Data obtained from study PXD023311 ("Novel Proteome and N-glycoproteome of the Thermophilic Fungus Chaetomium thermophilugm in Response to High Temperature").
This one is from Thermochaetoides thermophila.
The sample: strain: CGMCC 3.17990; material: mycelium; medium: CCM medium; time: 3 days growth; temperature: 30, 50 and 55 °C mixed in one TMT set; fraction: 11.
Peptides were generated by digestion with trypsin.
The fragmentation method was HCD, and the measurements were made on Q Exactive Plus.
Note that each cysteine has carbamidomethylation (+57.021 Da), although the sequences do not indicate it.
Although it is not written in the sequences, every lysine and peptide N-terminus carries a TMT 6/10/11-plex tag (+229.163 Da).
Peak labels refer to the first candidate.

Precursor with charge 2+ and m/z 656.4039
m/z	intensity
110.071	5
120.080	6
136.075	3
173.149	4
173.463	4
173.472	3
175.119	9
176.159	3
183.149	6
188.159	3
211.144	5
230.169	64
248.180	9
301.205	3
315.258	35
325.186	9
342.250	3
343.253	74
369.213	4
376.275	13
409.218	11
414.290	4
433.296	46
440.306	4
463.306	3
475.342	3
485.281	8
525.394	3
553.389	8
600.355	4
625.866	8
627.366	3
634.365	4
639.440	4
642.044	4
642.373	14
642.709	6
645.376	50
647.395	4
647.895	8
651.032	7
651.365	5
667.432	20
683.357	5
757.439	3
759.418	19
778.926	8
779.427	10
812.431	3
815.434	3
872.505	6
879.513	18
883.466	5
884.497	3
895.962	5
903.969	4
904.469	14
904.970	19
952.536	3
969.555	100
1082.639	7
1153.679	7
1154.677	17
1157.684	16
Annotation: 183.149 [PL-28 internal]; 211.144 [PL internal]; 230.169 [tag ion]; 315.258 [a(1)]; 325.186 [PLN internal]; 343.253 [b(1)]; 376.275 [y(1)]; 433.296 [y(2)]; 440.306 [b(2)]; 485.281 [y(7)^2]; 525.394 [a(3)]; 553.389 [b(3)]; 627.366 [y(4)-18]; 639.440 [a(4)]; 645.376 [y(4)]; 647.395 [precursor-18^2]; 647.895 [precursor-17^2]; 667.432 [b(4)]; 759.418 [y(5)]; 872.505 [y(6)]; 879.513 [b(6)]; 952.536 [y(7)-17]; 969.555 [y(7)]
Sequence: LPLNPN(deam)GK [secure]
Explained intensity: 66%
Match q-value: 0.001
Residues whose order the peaks leave open: P5-N6